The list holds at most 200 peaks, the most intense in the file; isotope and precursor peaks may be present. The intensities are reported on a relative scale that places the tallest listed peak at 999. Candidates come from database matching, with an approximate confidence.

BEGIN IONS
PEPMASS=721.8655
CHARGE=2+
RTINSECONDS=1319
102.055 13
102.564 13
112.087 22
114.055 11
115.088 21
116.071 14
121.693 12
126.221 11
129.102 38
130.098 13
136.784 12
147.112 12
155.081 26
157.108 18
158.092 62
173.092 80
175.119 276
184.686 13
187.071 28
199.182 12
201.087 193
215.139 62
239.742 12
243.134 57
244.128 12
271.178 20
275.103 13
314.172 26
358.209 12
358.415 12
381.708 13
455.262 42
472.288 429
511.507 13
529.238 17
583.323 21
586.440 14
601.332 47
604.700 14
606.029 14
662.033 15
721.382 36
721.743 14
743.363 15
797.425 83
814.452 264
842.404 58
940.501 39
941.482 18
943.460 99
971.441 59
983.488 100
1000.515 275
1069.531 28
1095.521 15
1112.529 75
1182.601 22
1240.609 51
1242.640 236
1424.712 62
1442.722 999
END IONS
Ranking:
1. AELEGEGREPSIR	0.99
Modifications: none; Calculated monoisotopic mass: 1441.7161 Da; Precursor mass error: +0.2 ppm; Bonds covered: 7 of 12; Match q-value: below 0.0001; Protein's organism: Priestia megaterium
Ions assigned:
mz,ion
102.06,Imm-E
112.09,Imm-R-NH3
157.11,y1-H2O
158.09,y1-NH3
173.09,a2
175.12,y1
187.07,internal-EG
201.09,b2
215.14,internal-EL-CO
243.13,internal-EL
271.18,y2-NH3
314.17,b3
358.21,y3-NH3
455.26,y4-NH3
472.29,y4
583.32,y5-H2O
601.33,y5
797.43,y7-NH3
814.45,y7
842.40,b8
971.44,b9
983.49,y9-NH3
1000.52,y9
1112.53,y10-NH3
1242.64,y11
1442.72,precursor

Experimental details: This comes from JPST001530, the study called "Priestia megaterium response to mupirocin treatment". The sample is from Priestia megaterium NBRC 15308 = ATCC 14581. The sample: strain: NBRC 15308 (ATCC 14581). The sample was digested using trypsin. Data acquired on Q Exactive.